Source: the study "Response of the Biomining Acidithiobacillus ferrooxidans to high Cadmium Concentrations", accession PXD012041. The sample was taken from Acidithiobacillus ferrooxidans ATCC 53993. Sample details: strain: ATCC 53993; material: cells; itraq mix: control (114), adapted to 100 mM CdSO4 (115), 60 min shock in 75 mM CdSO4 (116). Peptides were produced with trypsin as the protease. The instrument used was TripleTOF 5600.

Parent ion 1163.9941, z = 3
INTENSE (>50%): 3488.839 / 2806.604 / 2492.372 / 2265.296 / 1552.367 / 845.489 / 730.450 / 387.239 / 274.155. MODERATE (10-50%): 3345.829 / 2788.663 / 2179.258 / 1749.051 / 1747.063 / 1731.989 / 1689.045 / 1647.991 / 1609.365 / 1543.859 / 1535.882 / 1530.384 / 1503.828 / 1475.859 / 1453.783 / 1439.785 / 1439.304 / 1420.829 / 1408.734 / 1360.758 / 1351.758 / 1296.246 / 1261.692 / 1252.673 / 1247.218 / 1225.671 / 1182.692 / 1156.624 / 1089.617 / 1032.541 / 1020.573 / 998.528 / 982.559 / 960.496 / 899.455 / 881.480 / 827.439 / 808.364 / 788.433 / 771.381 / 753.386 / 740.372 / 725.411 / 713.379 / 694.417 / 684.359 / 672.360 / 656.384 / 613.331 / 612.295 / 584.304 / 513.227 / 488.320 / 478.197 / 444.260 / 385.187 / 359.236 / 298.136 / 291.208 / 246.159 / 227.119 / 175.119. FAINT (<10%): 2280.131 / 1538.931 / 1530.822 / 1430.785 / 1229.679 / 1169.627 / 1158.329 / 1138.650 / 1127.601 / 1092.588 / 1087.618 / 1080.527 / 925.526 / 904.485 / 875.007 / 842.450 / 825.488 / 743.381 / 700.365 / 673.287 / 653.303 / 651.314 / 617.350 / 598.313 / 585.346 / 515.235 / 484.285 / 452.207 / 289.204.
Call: (+144.10)-EIPEASQVQVSQSLTPLLIRPVDDLELTVR (0.99)
Mods: an iTRAQ 4-plex tag on the N-terminus
Theoretical neutral mass: 3488.9212 Da
Intensity explained: 58%
Protein match: DNA-directed RNA polymerase subunit alpha (rpoA, A0A2W1K6M9)
Species: Acidithiobacillus ferrooxidans
Precursor neutral mass: 3488.960 Da
Stretches of unproven order: S6-Q7, Q12-L14, P16-R20, P21-V22, L27-V29
Peak labels:
  175.119 y1 +R
  488.320 y4 +LTV
  617.350 y5 +E
  730.450 y6 +L
  845.489 y7 +D
  960.496 y8 +D
  1156.624 y10 +PV
  1749.051 y15
  875.007 y15^2
  925.526 y16^2 +T
  1089.617 y19^2 +QSL
  2265.296 y20 +S
  1182.692 y21^2 +V
  2492.372 y22 +Q
  1296.246 y23^2 +V
  2806.604 y25 +SQ
  1439.304 y26^2 +A
  1503.828 y27^2 +E
  1552.367 y28^2 +P
  274.155 b1 +(+144.10)-E
  387.239 b2 +I
  484.285 b3 +P
  613.331 b4 +E
  684.359 b5 +A
  899.455 b7 +SQ
  998.528 b8 +V
  1225.671 b10 +QV
  1731.989 y15-17
  1351.758 y24-17^2
  1430.785 y26-17^2
  1543.859 y28-17^2
  753.386 b6-18
  246.159 a1
  359.236 a2
  513.227 internal PEASQ
  612.295 internal PEASQV